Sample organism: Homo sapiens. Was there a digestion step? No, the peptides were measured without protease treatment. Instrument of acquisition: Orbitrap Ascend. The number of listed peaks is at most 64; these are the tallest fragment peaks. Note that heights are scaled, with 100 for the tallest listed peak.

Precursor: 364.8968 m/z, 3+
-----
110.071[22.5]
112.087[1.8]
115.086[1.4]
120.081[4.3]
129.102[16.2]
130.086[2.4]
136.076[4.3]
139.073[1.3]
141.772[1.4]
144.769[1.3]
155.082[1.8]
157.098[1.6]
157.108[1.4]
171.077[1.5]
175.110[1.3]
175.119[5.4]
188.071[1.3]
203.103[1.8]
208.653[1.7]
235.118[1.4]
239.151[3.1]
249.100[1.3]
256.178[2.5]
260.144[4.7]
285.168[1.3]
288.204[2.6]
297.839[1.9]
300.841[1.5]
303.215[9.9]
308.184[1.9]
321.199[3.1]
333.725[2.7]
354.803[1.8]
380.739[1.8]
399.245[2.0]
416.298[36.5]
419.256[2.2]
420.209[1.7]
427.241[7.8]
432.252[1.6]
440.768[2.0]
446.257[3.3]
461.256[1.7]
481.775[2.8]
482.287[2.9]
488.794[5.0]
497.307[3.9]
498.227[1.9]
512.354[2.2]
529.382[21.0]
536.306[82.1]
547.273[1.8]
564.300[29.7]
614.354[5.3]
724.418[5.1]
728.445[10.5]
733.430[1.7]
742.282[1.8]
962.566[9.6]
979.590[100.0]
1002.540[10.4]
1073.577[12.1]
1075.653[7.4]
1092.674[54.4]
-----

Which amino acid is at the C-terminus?
L/I = leucine or isoleucine.

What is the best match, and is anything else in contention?
1. VRNGHIKRI | 0.99

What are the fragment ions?
- 110.071: imm H
- 112.087: imm R-NH3
- 120.081: b2-NH3^2
- 208.653: y3^2
- 239.151: b2-NH3
- 256.178: b2
- 288.204: y2
- 333.725: y5^2
- 399.245: a4
- 416.298: y3
- 419.256: y7^2
- 427.241: b4
- 488.794: y8-NH3^2
- 497.307: y8^2
- 512.354: y4-NH3
- 529.382: y4
- 536.306: a5
- 547.273: b5-NH3
- 564.300: b5
- 1092.674: precursor

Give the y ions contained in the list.
y2, y3, y4, y5, y7 and y8.

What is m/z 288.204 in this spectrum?
Identity of m/z 288.204: y2 - the last 2 residues (RI), charge 1+.